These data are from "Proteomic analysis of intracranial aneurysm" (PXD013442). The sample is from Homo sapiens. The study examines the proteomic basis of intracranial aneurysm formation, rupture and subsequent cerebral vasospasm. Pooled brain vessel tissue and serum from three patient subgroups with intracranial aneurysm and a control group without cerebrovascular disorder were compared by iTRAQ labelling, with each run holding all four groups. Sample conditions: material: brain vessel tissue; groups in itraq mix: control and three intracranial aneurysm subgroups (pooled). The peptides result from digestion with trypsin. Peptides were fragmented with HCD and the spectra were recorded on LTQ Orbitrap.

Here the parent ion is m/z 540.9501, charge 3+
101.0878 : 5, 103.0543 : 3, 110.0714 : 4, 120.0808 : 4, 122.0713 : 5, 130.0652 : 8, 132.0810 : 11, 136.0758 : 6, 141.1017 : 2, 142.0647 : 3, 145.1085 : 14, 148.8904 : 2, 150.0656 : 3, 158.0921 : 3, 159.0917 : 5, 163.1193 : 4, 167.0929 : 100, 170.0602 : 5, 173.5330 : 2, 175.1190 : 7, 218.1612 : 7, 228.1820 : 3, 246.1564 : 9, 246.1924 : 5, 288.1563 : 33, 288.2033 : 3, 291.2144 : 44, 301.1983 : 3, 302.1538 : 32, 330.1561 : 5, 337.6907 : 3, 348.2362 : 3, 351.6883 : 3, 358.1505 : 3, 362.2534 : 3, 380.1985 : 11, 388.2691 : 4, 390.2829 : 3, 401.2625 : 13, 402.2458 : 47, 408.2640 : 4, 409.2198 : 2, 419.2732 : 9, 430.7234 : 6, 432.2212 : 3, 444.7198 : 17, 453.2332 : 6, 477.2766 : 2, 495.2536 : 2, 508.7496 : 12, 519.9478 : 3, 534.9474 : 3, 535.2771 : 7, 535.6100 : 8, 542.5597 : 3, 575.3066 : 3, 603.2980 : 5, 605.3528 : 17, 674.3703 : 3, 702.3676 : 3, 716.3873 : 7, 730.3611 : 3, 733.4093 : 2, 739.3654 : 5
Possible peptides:
1) (+144.10)-TYH(+57.02)VGEQWQK(+144.10) [90%]
Modified residues: an iTRAQ 4-plex tag on the N-terminus, carbamidomethylation on H3 and an iTRAQ 4-plex tag on K10; Molecular formula: C68[13C]6H109N19[15N]2O20; Monoisotopic mass: 1619.8300 Da; Precursor mass error: -0.9 ppm; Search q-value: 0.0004; Neutral mass: 1619.828 Da
Annotation: 110.0714 is H immonium; 136.0758 is Y immonium; 145.1085 is whole tag; 159.0917 is W immonium; 218.1612 is a1; 246.1564 is b1; 291.2144 is y1; 302.1538 is b3(2+); 330.1561 is internal-YH(+57.02)-28; 351.6883 is b4(2+); 358.1505 is internal-YH(+57.02); 380.1985 is b5(2+); 401.2625 is y2-18; 402.2458 is y2-17; 409.2198 is b2; 419.2732 is y2; 444.7198 is b6(2+); 508.7496 is b7(2+); 534.9474 is p-18(3+); 535.2771 is p-17(3+); 535.6100 is p-17(3+)+i; 575.3066 is a3; 603.2980 is b3; 605.3528 is y3; 674.3703 is a4; 702.3676 is b4; 716.3873 is y4-17; 733.4093 is y4